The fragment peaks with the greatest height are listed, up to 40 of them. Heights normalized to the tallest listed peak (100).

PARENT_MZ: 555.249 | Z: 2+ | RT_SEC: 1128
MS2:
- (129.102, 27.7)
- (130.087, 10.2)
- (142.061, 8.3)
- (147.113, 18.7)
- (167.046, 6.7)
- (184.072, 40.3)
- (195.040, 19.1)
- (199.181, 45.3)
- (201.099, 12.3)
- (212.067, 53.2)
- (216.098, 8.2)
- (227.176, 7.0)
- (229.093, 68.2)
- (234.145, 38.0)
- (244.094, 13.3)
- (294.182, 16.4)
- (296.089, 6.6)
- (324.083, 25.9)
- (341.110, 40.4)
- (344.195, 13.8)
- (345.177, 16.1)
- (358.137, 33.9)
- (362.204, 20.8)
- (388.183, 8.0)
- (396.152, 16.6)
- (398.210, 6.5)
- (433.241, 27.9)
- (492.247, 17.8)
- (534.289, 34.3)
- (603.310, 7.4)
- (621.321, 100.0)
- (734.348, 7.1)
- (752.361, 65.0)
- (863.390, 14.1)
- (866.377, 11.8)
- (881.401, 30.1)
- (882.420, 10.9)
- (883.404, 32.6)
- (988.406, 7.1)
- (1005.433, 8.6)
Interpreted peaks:
m/z 621.321: y6+
m/z 229.093: b2+
m/z 752.361: y7+
m/z 212.067: b2-NH3+
m/z 341.110: b3-NH3+
m/z 234.145: y2+
m/z 534.289: y5+
m/z 358.137: b3+
m/z 881.401: y8+
m/z 433.241: y4+
m/z 129.102: y1-H2O+
m/z 362.204: y3+
m/z 147.113: y1+
m/z 345.177: y3-NH3+
m/z 863.390: y8-H2O+
m/z 344.195: y3-H2O+
m/z 244.094: int. NE
m/z 201.099: a2+
m/z 130.087: y1-NH3+
m/z 216.098: int. QS
m/z 388.183: int. STAQ
m/z 603.310: y6-H2O+
m/z 734.348: y7-H2O+
Top hit: NNEMSTAQSK
P(correct): 99%
Modifications: none
Formula: C42H72N14O19S
Calculated monoisotopic mass: 1108.4819 Da
Bonds covered: 8 of 9
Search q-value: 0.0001
Measured neutral mass: 1108.483 Da

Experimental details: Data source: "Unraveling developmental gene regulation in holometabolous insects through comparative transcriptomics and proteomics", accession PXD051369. The sample analysed here came from Bombyx mori. The sample: material: whole animal; time: egg, freshly laid (white); stage: egg. Protein cleavage by trypsin. Which instrument and fragmentation? Orbitrap Exploris 480 and HCD.